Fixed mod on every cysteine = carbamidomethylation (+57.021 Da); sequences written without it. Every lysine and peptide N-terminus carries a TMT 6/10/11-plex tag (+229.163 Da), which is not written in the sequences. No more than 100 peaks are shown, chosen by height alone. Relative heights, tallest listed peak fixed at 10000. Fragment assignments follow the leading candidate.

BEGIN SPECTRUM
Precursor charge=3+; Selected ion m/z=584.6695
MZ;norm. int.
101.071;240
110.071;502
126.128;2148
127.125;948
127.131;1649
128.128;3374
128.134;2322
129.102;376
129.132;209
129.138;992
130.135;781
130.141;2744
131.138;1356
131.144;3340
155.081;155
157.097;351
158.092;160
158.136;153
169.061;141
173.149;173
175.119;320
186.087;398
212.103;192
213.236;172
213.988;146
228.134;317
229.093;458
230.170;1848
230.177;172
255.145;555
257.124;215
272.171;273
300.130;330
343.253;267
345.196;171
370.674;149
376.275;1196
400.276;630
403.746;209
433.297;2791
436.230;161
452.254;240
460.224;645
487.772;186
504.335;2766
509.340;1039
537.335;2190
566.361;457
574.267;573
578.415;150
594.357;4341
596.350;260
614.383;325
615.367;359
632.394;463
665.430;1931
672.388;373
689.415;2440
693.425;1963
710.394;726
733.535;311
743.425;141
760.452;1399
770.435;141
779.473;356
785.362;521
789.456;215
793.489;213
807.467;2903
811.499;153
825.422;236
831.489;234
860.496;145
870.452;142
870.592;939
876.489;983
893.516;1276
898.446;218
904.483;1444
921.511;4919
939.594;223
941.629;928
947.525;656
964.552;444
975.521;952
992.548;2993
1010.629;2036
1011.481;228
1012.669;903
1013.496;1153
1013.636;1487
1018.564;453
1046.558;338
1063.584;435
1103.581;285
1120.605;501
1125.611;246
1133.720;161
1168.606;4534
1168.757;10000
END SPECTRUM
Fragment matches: 101.071: imm. Q, 110.071: imm. H, 126.128: tag reporter, 127.125: tag reporter, 127.131: tag reporter, 128.128: tag reporter, 128.134: tag reporter, 129.102: int(GV-CO), 129.132: tag reporter, 129.138: tag reporter, 130.135: tag reporter, 130.141: tag reporter, 131.138: tag reporter, 131.144: tag reporter, 157.097: int(GV), 158.092: int(NA-CO), 186.087: int(NA), 229.093: int(NN), 230.170: tag ion, 257.124: int(NAA), 300.130: int(NNA), 343.253: b1, 376.275: y1, 400.276: b2, 433.297: y2, 452.254: b7-H2O^2+, 487.772: b8-H2O^2+, 504.335: y3, 509.340: a3, 537.335: b3, 566.361: a4, 594.357: b4, 614.383: y4-H2O, 615.367: y4-NH3, 632.394: y4, 665.430: a5, 672.388: y5-NH3, 689.415: y5, 693.425: b5, 743.425: y6-NH3, 760.452: y6, 779.473: a6, 789.456: b6-H2O, 807.467: b6, 831.489: y7, 893.516: a7, 904.483: b7-NH3, 921.511: b7, 964.552: a8, 975.521: b8-NH3, 992.548: b8, 1046.558: b9-NH3, 1063.584: b9, 1103.581: b10-NH3, 1120.605: b10
Peptide: LGHGVNNAAGQAGK
Confidence in the match: 99%
Theoretical neutral mass: 1750.9844 Da; Error: +1.3 ppm; Backbone bonds with an ion: 13 of 13; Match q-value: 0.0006; Protein match: Isoform 2 of Suprabasin (SBSN, Q6UWP8-2); Species: Homo sapiens; Precursor neutral mass: 1750.987 Da; Stretches of unproven order: none

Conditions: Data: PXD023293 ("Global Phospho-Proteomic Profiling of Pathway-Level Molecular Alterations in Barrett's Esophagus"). Sample: Homo sapiens. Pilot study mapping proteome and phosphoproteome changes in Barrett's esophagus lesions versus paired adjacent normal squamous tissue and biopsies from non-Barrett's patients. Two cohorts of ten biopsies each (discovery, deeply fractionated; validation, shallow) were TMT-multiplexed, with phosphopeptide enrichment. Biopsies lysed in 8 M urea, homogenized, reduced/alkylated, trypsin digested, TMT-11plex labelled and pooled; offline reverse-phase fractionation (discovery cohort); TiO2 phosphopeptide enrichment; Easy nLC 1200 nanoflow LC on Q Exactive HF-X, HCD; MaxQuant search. The sample: material: esophageal biopsy; multiplexed: Barrett's esophagus, paired adjacent normal and non-Barrett's control biopsies. Protease for the digest: trypsin. Mass spectrometer used: Q Exactive HF-X. These are deconvoluted peaks, so an ion of higher charge, the precursor included, can appear at its 1+ m/z.